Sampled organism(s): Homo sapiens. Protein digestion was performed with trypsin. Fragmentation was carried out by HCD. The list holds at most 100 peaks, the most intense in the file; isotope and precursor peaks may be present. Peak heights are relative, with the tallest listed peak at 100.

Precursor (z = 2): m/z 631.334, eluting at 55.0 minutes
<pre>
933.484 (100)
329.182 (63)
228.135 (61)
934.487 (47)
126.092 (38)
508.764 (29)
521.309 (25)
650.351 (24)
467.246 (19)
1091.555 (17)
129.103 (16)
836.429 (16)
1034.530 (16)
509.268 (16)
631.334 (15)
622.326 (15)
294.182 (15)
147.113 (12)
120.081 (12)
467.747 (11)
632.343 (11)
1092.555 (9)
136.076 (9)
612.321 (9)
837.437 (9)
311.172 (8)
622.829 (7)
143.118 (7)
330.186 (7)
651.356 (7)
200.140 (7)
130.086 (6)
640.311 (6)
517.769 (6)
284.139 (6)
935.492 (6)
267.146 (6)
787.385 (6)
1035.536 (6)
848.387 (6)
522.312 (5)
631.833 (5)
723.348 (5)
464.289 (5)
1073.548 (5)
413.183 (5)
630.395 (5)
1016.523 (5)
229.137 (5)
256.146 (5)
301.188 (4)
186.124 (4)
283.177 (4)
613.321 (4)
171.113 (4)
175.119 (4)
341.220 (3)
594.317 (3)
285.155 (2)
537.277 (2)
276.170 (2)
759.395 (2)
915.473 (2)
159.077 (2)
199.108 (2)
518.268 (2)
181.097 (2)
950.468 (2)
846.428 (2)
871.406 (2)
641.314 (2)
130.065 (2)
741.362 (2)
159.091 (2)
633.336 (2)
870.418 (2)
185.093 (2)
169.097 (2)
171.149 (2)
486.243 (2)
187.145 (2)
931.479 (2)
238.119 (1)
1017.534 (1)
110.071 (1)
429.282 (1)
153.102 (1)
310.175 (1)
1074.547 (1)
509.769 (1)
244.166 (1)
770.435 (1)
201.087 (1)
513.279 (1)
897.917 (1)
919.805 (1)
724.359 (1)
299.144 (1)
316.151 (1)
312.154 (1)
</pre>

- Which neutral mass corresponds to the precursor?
  The value is 1260.653 Da, the product of (m/z − 1.00728) and 2.

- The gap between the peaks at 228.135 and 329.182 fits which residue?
  Difference 101.047, in line with threonine (T) (residue mass 101.048).

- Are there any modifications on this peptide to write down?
  Yes. To report: acetylation on the N-terminus.

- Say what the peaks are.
  147.113  y(1) +K
294.182  y(2) +F
464.289  y(4) +GL
521.309  y(5) +G
650.351  y(6) +E
836.429  y(7) +W
933.484  y(8) +P
467.246  y(8)++
1034.530  y(9) +T
517.769  y(9)++
1091.555  y(10) +G
171.113  b(1) +(ac)-K
228.135  b(2) +G
329.182  b(3) +T
612.321  b(5) +PW
741.362  b(6) +E
129.103  y(1)-H2O
130.086  y(1)-NH3
276.170  y(2)-H2O
915.473  y(8)-H2O
1016.523  y(9)-H2O
508.764  y(9)-H2O++
1073.548  y(10)-H2O
537.277  y(10)-H2O++
311.172  b(3)-H2O
312.154  b(3)-NH3
723.348  b(6)-H2O
950.468  b(9)-H2O
143.118  a(1)
200.140  a(2)
301.188  a(3)
622.326  precursor-H2O++
631.334  precursor++
159.077  int(GT)
181.097  int(TP-H2O)
199.108  int(TP)
256.146  int(PW-CO)
284.139  int(PW)
413.183  int(PWE)
640.311  int(PWEGGL)
120.081  Imm-F
159.091  Imm-W
229.137  b(2) isotope
330.186  b(3) isotope
467.747  y(8)++ isotope
509.268  y(9)-H2O++ isotope
509.769  y(9)-H2O++ 2nd isotope
518.268  y(9)++ isotope
522.312  y(5) isotope
613.321  b(5) isotope
622.829  precursor-H2O++ isotope
631.833  precursor++ isotope
641.314  int(PWEGGL) isotope
651.356  y(6) isotope
837.437  y(7) isotope
934.487  y(8) isotope
935.492  y(8) 2nd isotope
1017.534  y(9)-H2O isotope
1035.536  y(9) isotope
1074.547  y(10)-H2O isotope
1092.555  y(10) isotope

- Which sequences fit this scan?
  (ac)-KGTPWEGGLFK
Confidence: confident, 98%